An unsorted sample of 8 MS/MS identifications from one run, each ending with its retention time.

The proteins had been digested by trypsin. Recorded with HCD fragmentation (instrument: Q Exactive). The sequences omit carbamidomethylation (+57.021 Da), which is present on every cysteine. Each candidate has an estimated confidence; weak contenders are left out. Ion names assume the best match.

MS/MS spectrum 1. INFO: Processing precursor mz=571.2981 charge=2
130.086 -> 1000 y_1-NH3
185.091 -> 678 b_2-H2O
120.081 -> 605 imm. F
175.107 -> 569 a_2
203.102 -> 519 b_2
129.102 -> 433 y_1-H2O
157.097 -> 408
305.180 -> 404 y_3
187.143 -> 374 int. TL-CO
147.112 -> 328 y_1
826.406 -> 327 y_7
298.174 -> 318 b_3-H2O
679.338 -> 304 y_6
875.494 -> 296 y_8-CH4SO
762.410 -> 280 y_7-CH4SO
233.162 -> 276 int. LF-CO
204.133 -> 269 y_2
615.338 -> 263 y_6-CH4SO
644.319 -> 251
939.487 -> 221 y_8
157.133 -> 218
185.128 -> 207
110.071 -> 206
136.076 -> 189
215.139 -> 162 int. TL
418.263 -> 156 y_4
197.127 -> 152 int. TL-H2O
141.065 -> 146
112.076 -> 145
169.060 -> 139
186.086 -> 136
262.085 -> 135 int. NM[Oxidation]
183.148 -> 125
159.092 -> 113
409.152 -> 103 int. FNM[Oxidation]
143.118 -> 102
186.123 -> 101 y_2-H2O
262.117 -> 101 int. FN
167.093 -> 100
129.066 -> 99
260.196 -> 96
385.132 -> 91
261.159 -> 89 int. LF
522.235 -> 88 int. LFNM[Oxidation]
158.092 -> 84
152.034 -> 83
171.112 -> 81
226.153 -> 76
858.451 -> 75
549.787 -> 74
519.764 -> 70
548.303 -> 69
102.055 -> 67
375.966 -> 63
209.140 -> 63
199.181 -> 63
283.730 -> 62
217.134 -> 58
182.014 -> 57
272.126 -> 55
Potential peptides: {"TTLFNM[Oxidation]ITGK": "firm"}
Recorded at 84.5 min

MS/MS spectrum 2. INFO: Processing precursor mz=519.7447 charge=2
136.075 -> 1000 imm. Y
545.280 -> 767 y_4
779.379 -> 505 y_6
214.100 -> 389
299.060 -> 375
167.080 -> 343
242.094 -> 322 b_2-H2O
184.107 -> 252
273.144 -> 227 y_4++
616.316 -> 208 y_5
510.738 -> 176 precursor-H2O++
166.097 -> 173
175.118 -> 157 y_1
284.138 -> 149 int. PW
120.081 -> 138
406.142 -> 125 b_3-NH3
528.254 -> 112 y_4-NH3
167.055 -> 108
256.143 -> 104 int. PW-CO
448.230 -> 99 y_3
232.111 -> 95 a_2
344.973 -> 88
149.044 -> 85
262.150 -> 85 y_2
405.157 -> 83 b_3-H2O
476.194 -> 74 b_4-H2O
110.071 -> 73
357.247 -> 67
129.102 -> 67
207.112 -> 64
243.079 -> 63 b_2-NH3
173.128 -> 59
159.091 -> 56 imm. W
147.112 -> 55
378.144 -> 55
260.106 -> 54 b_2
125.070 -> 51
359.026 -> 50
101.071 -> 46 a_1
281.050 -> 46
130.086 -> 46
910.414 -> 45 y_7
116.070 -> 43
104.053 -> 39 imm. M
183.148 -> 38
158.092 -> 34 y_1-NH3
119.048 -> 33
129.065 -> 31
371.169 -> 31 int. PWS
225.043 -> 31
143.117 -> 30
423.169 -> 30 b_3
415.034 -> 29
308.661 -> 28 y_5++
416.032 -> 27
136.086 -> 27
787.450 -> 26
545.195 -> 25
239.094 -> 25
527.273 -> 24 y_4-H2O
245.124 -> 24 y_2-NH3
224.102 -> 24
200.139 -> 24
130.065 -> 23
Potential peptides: {"QMYAPWSR": "firm"}
Recorded at 68.0 min

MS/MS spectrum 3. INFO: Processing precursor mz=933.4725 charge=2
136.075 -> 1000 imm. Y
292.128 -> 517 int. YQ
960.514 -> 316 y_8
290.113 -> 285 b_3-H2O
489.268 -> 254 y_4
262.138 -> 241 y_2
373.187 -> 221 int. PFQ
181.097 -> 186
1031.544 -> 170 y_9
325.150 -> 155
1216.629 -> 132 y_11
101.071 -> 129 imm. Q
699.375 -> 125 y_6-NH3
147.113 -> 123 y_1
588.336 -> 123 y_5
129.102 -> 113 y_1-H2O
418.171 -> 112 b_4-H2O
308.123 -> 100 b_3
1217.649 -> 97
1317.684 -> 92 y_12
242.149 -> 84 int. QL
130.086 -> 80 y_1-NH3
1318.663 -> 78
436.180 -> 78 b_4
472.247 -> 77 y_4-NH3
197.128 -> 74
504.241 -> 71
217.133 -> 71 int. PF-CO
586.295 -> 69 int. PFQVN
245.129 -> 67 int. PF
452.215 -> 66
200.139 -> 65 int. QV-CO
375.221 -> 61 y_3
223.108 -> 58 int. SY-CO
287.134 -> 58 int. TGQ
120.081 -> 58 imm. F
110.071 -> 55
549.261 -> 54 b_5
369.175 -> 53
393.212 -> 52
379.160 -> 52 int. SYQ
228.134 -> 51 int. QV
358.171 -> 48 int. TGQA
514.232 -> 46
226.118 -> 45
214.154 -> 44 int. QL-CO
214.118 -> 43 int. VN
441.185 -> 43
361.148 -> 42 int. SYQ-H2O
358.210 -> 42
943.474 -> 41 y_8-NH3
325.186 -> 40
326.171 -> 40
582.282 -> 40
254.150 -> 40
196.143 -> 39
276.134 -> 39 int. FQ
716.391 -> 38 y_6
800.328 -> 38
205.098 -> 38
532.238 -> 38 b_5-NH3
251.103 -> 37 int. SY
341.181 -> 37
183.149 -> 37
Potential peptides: {"GSYQLTGQAPFQVNIDK": "firm"}
Recorded at 100.4 min

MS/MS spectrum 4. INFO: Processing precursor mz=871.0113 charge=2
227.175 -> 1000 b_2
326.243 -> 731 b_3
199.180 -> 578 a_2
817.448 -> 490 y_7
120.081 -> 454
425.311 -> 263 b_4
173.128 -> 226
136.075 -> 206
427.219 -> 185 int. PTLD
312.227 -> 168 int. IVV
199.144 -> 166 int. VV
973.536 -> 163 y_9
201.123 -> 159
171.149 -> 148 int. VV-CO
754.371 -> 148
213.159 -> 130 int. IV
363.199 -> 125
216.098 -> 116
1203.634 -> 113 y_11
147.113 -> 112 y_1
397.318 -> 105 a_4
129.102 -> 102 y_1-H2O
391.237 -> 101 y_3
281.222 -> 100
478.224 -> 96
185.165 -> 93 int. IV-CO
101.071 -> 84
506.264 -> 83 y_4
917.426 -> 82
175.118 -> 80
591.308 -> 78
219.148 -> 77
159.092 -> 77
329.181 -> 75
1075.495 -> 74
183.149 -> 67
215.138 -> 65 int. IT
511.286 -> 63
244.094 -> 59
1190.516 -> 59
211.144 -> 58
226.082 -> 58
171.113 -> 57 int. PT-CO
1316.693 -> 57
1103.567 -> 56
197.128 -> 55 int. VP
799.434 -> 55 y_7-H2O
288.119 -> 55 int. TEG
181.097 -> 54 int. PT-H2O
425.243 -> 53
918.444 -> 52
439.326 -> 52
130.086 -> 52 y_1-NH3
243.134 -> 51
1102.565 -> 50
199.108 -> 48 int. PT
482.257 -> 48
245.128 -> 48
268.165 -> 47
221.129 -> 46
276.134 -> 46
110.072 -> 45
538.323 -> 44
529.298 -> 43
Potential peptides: {"LIVVITEGVPTLDMLK": "firm"}
Recorded at 153.8 min

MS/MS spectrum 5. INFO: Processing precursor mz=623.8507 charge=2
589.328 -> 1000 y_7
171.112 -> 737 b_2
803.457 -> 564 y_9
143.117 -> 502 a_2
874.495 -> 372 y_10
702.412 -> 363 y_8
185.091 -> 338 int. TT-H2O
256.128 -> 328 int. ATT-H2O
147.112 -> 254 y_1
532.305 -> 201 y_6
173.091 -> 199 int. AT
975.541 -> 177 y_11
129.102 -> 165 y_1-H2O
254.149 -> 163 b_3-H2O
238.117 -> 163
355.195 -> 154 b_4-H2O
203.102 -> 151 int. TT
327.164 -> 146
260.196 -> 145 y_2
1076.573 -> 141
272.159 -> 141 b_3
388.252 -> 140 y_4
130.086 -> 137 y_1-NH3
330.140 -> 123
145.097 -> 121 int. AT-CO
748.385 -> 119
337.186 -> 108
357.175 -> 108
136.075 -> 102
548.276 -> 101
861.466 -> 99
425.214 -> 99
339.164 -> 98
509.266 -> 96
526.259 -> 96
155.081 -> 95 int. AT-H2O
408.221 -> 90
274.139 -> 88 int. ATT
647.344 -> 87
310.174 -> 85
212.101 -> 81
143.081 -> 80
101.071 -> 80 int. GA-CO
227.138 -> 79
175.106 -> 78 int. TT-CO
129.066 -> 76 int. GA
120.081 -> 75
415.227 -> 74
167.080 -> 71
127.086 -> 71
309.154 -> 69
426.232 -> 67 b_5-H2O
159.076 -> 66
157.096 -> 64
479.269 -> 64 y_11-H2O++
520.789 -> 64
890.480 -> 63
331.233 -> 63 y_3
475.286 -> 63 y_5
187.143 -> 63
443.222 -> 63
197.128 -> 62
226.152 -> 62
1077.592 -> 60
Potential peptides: {"VATTATIGGSGALK": "firm"}
Recorded at 42.5 min

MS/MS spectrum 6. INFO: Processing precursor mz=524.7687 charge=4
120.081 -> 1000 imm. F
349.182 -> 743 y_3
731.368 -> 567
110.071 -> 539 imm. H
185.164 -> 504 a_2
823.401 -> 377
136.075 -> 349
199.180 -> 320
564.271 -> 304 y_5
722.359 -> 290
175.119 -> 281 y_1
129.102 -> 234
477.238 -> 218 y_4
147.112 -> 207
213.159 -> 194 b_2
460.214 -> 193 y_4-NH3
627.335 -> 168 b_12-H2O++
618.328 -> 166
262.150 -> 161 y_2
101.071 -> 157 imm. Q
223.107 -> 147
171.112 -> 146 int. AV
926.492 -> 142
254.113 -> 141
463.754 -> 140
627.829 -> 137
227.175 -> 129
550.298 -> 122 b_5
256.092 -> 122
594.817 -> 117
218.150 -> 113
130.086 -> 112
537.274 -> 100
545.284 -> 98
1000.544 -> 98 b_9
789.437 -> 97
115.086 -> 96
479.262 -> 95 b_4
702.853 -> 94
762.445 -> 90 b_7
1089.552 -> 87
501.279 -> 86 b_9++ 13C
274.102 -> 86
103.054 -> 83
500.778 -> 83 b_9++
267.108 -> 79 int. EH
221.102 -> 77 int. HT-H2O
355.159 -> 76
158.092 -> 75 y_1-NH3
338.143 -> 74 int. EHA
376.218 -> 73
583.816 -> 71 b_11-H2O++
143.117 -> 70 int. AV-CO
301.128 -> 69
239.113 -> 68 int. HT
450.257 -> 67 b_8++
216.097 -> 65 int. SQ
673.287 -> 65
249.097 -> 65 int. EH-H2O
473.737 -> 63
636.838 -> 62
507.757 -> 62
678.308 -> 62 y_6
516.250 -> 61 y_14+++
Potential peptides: {"LVEHAVLHTPSSFNSQSSR": "firm"}
Recorded at 50.6 min

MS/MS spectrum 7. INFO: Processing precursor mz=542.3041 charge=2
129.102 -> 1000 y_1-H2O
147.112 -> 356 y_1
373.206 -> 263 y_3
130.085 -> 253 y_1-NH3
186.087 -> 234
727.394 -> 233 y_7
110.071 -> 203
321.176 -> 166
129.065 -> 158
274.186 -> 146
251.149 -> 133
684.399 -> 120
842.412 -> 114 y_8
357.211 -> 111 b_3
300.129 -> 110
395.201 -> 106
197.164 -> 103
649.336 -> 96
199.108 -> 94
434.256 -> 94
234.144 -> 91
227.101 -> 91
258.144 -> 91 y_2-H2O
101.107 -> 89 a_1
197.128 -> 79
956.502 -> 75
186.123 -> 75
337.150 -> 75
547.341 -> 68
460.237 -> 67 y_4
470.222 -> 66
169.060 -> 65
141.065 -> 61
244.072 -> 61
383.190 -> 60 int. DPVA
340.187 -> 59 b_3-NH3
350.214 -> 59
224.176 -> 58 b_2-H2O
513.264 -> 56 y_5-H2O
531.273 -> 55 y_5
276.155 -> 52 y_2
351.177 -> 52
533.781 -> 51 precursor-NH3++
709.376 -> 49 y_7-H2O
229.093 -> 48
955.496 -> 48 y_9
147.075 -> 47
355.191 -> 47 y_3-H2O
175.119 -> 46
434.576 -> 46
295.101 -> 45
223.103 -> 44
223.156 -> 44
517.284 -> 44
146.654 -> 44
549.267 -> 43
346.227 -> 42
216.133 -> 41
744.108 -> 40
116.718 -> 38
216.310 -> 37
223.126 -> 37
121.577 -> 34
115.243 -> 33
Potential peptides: {"KIDPVASPEK": "firm"}
Recorded at 19.3 min

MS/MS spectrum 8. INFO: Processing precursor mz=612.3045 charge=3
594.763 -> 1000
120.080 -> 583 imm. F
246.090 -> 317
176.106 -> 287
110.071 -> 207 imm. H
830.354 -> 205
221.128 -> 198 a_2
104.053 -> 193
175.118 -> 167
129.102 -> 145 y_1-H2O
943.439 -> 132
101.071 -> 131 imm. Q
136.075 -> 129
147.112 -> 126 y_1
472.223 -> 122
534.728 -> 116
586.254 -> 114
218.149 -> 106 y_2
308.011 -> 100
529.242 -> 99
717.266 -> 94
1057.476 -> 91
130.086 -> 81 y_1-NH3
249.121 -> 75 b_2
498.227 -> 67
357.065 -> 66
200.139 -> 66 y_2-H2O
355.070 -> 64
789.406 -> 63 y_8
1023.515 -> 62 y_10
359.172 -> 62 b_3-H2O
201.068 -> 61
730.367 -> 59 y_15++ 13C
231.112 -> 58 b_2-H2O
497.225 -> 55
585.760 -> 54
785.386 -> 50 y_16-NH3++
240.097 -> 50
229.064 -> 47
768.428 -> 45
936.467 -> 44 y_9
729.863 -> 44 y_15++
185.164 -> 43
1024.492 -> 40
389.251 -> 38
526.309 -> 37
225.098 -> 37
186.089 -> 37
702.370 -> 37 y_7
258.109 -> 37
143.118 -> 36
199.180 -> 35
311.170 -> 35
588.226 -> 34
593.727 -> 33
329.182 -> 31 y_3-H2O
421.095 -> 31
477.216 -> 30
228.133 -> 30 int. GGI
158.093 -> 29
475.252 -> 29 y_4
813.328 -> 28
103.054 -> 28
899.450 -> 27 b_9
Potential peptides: {"FTQGGIAHSFSGGIQEAK": "firm"}
Recorded at 66.3 min